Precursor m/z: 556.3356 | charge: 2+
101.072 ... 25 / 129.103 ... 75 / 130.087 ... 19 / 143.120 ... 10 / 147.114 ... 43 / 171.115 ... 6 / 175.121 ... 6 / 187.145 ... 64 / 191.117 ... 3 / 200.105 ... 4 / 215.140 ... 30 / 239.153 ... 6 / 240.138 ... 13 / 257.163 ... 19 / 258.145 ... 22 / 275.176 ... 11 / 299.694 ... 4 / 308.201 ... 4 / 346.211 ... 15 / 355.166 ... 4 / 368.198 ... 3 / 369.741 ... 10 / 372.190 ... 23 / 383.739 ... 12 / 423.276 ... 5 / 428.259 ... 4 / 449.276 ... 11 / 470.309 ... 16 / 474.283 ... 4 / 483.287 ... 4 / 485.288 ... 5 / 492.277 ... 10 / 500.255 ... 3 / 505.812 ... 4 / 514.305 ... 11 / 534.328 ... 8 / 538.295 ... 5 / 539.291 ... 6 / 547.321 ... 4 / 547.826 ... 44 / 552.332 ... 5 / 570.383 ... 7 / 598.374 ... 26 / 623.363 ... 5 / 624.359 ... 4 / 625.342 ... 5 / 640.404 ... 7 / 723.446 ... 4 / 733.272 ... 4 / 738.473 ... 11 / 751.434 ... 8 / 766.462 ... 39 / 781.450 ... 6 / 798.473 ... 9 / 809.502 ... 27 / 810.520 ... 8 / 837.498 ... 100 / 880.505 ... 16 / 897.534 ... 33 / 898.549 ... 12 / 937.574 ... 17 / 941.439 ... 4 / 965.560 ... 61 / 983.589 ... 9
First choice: TIVRQPAAQK
Estimated confidence: 99%
Other candidates: none
Mods: none; Elemental formula: C48H86N16O14; Monoisotopic mass: 1110.6509 Da; Mass error: +5.1 ppm; Cleavages seen: 8 of 9; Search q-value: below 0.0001; Source protein: Uncharacterized protein (DEACI_1040, A0A8S0XVM3); Residues whose order the peaks leave open: P6-A7
Annotation: imm(Q) at 101.072 | y1-H2O at 129.103 | y1-NH3 at 130.087 | y1 at 147.114 | a2 at 187.145 | internal AQ at 200.105 | b2 at 215.140 | internal PAA at 240.138 | y2-H2O at 257.163 | y2-NH3 at 258.145 | y2 at 275.176 | b5++ at 299.694 | y3 at 346.211 | internal QPAA at 368.198 | b7++ at 383.739 | y8++ at 449.276 | b4 at 470.309 | b9-H2O++ at 474.283 | b9++ at 483.287 | y9++ at 505.812 | y5 at 514.305 | p-H2O++ at 547.321 | p-NH3++ at 547.826 | b5 at 598.374 | y6-NH3 at 625.342 | b7 at 766.462 | y7-NH3 at 781.450 | y7 at 798.473 | a8 at 809.502 | b8 at 837.498 | y8-NH3 at 880.505 | y8 at 897.534 | b9 at 965.560

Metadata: The analysed material came from Acididesulfobacillus acetoxydans. Sample conditions: strain: DSM 29876; material: cells; medium: anoxic basal medium with glycerol and yeast extract; time: mid-exponential phase; treatment: nitrate as electron acceptor (20 mM nitrate). Protease for the digest: trypsin. The instrument in this experiment was Orbitrap Exploris 480; ions were fragmented by HCD.